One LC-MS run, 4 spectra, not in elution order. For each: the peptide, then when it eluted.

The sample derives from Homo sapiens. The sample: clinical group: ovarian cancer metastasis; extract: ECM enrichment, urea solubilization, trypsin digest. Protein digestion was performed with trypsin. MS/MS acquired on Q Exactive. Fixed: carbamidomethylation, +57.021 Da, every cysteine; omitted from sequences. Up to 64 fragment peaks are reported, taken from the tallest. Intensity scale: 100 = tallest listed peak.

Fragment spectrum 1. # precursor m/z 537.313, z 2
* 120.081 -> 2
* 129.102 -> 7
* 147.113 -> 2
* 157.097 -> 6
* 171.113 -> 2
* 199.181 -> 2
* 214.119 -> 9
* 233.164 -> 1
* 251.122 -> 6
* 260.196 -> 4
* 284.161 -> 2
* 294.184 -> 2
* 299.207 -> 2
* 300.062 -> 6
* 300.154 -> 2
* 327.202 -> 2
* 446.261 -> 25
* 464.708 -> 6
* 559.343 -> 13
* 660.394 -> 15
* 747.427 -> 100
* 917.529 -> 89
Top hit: [Carbamyl]-LGLSTLGELK (confidence 0.85)
Fragment matches:
ion	m/z
y1	147.113
y2	260.196
y4	446.261
y5	559.343
y6	660.394
y7	747.427
y9	917.529
b1	157.097
b2	214.119
b3	327.202
a1	129.102
a3	299.207
int(GL)	171.113
int(LGE)	300.154
tR = 108.4 min

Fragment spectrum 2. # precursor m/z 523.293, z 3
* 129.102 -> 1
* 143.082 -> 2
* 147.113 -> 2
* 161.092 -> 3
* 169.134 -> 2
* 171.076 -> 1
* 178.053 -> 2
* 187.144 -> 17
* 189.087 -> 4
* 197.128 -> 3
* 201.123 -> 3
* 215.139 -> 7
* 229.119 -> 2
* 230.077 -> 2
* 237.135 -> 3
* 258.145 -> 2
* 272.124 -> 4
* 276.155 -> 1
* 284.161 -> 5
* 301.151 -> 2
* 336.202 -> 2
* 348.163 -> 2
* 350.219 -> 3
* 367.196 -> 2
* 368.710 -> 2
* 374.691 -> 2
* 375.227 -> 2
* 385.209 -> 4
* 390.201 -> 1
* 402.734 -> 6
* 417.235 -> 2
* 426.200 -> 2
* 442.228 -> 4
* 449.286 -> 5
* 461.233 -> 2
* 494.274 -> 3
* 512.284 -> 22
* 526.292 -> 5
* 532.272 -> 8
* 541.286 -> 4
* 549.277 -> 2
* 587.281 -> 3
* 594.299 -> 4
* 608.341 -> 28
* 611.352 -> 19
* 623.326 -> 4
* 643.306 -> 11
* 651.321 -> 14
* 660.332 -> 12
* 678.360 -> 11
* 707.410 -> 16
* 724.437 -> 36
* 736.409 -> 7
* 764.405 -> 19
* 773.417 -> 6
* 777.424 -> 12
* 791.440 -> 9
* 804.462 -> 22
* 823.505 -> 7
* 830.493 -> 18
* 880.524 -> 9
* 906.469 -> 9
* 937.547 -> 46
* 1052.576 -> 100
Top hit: STITLDGGVLVHVQ[Deamidated]K (confidence 0.99)
Fragment matches:
ion	m/z
y1	147.113
y2	276.155
y3	375.227
y4	512.284
y5	611.352
y6	724.437
y7	823.505
y8	880.524
y9	937.547
y10	1052.576
b2	189.087
y1-H2O	129.102
y2-H2O	258.145
y4-H2O	494.274
y6-NH3	707.410
b2-H2O	171.076
b3-H2O	284.161
b4-H2O	385.209
a2	161.092
int(TI-CO)	187.144
int(TI-H2O)	197.128
int(LD-CO)	201.123
int(TI)	215.139
int(LD)	229.119
int(DGG)	230.077
int(VH)	237.135
int(VHV)	336.202
int(LVH)	350.219
int(VLVH)	449.286
tR = 74.2 min

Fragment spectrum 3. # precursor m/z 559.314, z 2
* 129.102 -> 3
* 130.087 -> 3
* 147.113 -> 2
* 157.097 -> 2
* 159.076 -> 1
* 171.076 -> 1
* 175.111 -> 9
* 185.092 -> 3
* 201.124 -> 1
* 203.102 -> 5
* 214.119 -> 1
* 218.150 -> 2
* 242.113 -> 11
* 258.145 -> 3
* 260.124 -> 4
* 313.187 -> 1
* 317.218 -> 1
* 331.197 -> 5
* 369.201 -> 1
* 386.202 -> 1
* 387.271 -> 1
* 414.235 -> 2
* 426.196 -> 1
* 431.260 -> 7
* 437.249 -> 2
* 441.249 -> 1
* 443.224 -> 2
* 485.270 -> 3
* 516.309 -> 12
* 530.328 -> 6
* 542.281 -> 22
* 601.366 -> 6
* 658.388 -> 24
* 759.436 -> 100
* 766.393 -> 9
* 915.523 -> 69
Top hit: TTGVTGAVNVAK (confidence 0.99)
Fragment matches:
ion	m/z
y1	147.113
y2	218.150
y3	317.218
y4	431.260
y5	530.328
y6	601.366
y7	658.388
y8	759.436
y10	915.523
b2	203.102
b3	260.124
y1-H2O	129.102
y1-NH3	130.087
y2-NH3	201.124
y4-NH3	414.235
b2-H2O	185.092
b3-H2O	242.113
int(GV)	157.097
int(TG)	159.076
int(VN)	214.119
int(TGV)	258.145
int(VNV)	313.187
tR = 40.0 min

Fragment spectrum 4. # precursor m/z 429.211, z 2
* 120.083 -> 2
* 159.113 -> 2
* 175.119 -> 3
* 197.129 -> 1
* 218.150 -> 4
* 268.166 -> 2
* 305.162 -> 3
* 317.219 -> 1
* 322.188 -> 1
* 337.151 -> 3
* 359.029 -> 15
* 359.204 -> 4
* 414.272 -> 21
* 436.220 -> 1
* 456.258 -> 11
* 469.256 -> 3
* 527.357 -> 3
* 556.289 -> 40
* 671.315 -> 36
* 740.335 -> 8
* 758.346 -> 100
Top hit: VSDSFFR (confidence 0.99)
Fragment matches:
ion	m/z
y1	175.119
y2	322.188
y3	469.256
y4	556.289
y5	671.315
y6	758.346
y2-NH3	305.162
y6-H2O	740.335
a2	159.113
immonium F	120.083
tR = 58.5 min